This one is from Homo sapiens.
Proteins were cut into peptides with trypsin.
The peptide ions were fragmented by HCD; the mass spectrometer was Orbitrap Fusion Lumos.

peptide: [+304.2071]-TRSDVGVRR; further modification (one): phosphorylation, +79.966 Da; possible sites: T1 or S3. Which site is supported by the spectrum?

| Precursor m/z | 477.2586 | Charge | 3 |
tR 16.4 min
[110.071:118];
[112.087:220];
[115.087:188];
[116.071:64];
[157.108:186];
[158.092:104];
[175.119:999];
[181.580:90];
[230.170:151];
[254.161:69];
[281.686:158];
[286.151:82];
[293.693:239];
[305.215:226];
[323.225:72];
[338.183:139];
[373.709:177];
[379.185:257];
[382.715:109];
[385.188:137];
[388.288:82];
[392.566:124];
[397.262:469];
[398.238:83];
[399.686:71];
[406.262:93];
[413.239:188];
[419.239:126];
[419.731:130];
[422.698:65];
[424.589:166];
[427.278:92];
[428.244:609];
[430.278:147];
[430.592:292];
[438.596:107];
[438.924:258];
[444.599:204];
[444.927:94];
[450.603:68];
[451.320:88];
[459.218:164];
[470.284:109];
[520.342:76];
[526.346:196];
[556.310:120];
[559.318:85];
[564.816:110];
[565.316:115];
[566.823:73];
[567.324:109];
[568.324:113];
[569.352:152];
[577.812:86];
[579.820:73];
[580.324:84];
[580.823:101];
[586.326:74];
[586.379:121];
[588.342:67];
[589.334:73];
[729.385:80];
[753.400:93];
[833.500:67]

The modification is located at S3, i.e. [+304.2071]-TRS[+79.9663]DVGVRR. A fit to b2(2+) at 281.686 and b1 at 406.262 is obtained with S3 and not with T1.

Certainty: very likely, 95%
Ions assigned: 112.087 is immonium R-NH3 | 157.108 is y1-H2O | 158.092 is y1-NH3 | 175.119 is y1 | 281.686 is b2(2+) | 293.693 is y5(2+) | 305.215 is whole tag | 373.709 is b4-H3PO4(2+) | 406.262 is b1 | 422.698 is b4(2+) | 444.599 is parent-H3PO4(3+) | 470.284 is y4-NH3 | 569.352 is y5-NH3 | 586.379 is y5